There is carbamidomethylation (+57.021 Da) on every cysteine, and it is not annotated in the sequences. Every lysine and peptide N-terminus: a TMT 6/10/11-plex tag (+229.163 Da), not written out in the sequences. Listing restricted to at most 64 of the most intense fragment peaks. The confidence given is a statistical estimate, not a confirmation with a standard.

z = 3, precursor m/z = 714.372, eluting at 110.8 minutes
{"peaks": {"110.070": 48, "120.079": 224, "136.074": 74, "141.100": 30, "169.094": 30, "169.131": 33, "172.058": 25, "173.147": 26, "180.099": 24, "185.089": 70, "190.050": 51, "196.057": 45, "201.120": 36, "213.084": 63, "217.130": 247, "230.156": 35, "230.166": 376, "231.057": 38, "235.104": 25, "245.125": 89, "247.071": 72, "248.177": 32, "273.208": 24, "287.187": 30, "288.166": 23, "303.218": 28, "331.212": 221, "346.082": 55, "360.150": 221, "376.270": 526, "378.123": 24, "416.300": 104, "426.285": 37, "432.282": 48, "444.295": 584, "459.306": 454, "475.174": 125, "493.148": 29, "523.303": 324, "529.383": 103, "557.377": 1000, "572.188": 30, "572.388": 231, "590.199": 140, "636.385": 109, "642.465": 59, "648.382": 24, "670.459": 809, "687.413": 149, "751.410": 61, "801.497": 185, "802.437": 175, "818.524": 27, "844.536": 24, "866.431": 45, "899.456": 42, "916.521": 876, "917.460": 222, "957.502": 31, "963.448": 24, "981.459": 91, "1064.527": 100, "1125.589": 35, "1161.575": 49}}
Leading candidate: TIILMDPFDDDLM(+15.99)K, confident, 99%
Modifications: oxidation on M13 | Formula: C90[13C]8H159N17[15N]2O29S2 | Calculated monoisotopic mass: 2140.1202 Da | Explained intensity: 91% | Bonds covered: 12 of 13 | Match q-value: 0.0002 | Organism: Mus musculus
Peak identities:
F immonium: 120.079
internal DP-CO: 185.089
internal DP: 213.084
internal PF-CO: 217.130
cleaved tag: 230.166
internal DD: 231.057
internal PF: 245.125
internal MD: 247.071
a1: 303.218
b1: 331.212
internal DDD: 346.082
internal LMD: 360.150
y1: 376.270
internal FDD: 378.123
a2: 416.300
b2-H2O: 426.285
b2: 444.295
y2-CH4SO: 459.306
internal DPFD: 475.174
internal FDDD: 493.148
y2: 523.303
a3: 529.383
b3: 557.377
y3-CH4SO: 572.388
internal PFDDD: 590.199
y3: 636.385
a4: 642.465
b4: 670.459
y4-CH4SO: 687.413
y4: 751.410
b5: 801.497
y5-CH4SO: 802.437
y5: 866.431
b6: 916.521
y6-CH4SO: 917.460
y6-H2O: 963.448
y6: 981.459
y7-CH4SO: 1064.527
y8-CH4SO: 1161.575

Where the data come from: Organism of origin: Mus musculus. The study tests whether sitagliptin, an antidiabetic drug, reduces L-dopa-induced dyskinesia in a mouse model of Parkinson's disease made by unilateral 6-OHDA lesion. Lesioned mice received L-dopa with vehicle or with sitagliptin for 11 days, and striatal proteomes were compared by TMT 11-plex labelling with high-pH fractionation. Sample conditions: run type: fraction series; material: striatum; mixed conditions: vehicle + L-dopa and sitagliptin + L-dopa; fraction: fraction 03. Peptides were produced with trypsin as the protease. Instrument: Orbitrap Exploris 240, HCD.